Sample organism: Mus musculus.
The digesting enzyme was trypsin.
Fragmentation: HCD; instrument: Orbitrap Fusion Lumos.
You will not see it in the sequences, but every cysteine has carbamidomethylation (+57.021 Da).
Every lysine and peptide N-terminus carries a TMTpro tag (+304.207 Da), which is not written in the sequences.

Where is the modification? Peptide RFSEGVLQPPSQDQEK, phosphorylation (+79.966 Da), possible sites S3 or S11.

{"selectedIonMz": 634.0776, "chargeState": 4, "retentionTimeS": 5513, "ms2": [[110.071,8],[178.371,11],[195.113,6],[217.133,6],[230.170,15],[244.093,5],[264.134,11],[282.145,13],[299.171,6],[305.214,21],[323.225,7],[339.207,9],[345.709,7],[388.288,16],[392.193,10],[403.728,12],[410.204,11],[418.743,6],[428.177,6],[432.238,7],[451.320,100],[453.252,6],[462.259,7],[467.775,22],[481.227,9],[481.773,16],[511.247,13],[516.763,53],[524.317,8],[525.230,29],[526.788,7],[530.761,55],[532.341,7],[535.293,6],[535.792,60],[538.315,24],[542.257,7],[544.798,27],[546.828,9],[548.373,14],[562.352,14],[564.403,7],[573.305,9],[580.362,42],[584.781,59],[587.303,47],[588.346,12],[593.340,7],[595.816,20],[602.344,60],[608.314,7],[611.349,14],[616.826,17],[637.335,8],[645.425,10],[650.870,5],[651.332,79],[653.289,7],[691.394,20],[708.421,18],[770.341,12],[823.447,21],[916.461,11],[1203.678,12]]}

Site: S3. Peptide: RFS(+79.97)EGVLQPPSQDQEK. With the modification on S3 there is a fit to b6 2+ at 530.761, b7 2+ at 587.303 and b8 2+ at 651.332; with it on S11 there is not.

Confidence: 0.99
Marked peaks:
451.320 → y1
580.362 → y2
708.421 → y3
823.447 → y4
616.826 → y8 2+
481.227 → b5 2+
530.761 → b6 2+
587.303 → b7 2+
651.332 → b8 2+
562.352 → y2-H2O
691.394 → y3-NH3
345.709 → y3-H2O 2+
608.314 → y8-NH3 2+
339.207 → b3-H3PO4 2+
403.728 → b4-H3PO4 2+
432.238 → b5-H3PO4 2+
481.773 → b6-H3PO4 2+
538.315 → b7-H3PO4 2+
1203.678 → b8-H3PO4
602.344 → b8-H3PO4 2+
650.870 → b9-H3PO4 2+
195.113 → internal-PP
244.093 → internal-QD
264.134 → internal-PPS-H2O
282.145 → internal-PPS
410.204 → internal-QPPS
428.177 → internal-PSQD
525.230 → internal-PPSQD
653.289 → internal-PPSQDQ
305.214 → cleaved tag